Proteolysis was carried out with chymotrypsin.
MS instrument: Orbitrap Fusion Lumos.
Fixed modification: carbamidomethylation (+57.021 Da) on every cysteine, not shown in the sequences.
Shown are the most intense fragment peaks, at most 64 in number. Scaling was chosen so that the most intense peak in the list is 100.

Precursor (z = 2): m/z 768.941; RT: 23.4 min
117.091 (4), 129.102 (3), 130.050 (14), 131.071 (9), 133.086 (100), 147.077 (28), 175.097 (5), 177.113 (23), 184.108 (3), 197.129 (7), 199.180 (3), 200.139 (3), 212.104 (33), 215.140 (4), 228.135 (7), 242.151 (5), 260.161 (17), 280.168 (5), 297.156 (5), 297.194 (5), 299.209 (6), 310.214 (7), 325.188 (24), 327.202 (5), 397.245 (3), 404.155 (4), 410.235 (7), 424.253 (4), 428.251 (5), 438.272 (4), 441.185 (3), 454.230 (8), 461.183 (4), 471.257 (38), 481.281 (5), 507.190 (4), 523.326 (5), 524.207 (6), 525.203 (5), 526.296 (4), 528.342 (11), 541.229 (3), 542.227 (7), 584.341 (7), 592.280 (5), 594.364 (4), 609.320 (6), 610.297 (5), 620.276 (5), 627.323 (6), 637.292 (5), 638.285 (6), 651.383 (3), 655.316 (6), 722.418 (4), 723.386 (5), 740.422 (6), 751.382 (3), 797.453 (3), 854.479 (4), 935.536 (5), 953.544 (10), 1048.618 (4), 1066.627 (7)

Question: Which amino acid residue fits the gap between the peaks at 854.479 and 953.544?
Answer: Here the gap is 99.065, a match for valine (V) with its residue mass of 99.068.

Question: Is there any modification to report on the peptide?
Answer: No modifications to list.

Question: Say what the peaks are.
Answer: 147.077 [y1], 260.161 [y2], 471.257 [y4], 584.341 [y5], 228.135 [b3], 327.202 [b4], 428.251 [b5], 797.453 [b9], 854.479 [b10], 953.544 [b11], 1066.627 [b12], 130.050 [y1-NH3], 242.151 [y2-H2O], 454.230 [y4-NH3], 523.326 [b6-H2O], 594.364 [b7-H2O], 722.418 [b8-H2O], 935.536 [b11-H2O], 1048.618 [b12-H2O], 200.139 [a3], 299.209 [a4], 310.214 [int VLP], 325.188 [int LPN], 424.253 [int VLPN], 438.272 [int LPNI]

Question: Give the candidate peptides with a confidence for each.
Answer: {"LGGVTIAQGGVLPNIQ": 0.98}

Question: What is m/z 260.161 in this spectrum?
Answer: The ion y2 gives the peak at m/z 260.161; it corresponds to the last 2 residues (IQ), charge 1+.

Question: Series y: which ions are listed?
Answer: y1, y2, y4 and y5.